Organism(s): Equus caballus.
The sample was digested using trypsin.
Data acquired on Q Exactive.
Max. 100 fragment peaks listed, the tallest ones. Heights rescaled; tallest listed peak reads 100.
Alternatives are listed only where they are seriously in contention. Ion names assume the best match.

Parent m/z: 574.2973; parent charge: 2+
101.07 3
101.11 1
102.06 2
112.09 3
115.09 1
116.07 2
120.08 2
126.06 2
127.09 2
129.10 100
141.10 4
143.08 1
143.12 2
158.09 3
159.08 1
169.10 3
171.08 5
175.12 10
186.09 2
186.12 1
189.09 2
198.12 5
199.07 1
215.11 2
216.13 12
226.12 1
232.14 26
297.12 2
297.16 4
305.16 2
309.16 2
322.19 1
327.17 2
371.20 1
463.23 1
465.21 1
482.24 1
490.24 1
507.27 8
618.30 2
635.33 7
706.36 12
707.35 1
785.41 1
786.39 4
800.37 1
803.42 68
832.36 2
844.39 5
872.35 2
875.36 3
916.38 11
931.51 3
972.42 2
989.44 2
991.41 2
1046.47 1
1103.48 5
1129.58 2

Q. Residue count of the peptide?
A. 10 amino acid residues.

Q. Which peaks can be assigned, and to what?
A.
101.07 → immonium Q
101.11 → immonium K
102.06 → a1
112.09 → immonium R-NH3
120.08 → immonium F
158.09 → y1-NH3
175.12 → y1
189.09 → a2
199.07 → b2-H2O
297.16 → int. PAQ
305.16 → y2-NH3
322.19 → y2
327.17 → b3-H2O
482.24 → int. PAQGQ
490.24 → y4-NH3
507.27 → y4
618.30 → y5-NH3
635.33 → y5
706.36 → y6
786.39 → y7-NH3
803.42 → y7
931.51 → y8

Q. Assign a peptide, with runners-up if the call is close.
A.
* ESKPAQGQFR - 99%